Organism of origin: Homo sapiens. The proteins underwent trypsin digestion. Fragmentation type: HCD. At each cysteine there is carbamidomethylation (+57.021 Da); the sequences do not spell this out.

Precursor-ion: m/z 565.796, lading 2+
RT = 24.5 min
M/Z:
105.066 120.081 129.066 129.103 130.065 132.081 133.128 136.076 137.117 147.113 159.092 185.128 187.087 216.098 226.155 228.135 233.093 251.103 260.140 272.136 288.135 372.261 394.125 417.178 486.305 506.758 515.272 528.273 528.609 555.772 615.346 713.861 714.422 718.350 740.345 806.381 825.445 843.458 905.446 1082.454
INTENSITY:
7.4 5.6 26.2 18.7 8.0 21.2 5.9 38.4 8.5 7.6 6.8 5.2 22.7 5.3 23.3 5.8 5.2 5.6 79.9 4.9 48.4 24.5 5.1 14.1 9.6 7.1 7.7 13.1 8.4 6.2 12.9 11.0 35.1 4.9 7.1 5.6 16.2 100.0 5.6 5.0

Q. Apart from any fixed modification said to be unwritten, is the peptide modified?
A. No reportable modification.

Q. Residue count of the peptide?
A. The peptide has 9 residues.

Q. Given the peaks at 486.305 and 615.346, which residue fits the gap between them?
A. The residue mass of glutamate (E) is 129.043, which matches the gap of 129.041.

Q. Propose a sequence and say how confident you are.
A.
  TWEVENPKK (0.99)

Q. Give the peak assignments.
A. [(129.10, "y1-18"), (147.11, "y1"), (159.09, "Imm-W"), (226.16, "internal-PK"), (260.14, "a2"), (288.14, "b2"), (372.26, "y3"), (417.18, "b3"), (486.31, "y4"), (506.76, "y8-17^2+"), (515.27, "y8^2+"), (615.35, "y5"), (714.42, "y6"), (825.45, "y7-18"), (843.46, "y7")]

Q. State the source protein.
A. WD repeat-containing protein 70 (WDR70, Q9NW82), residues 310 to 318.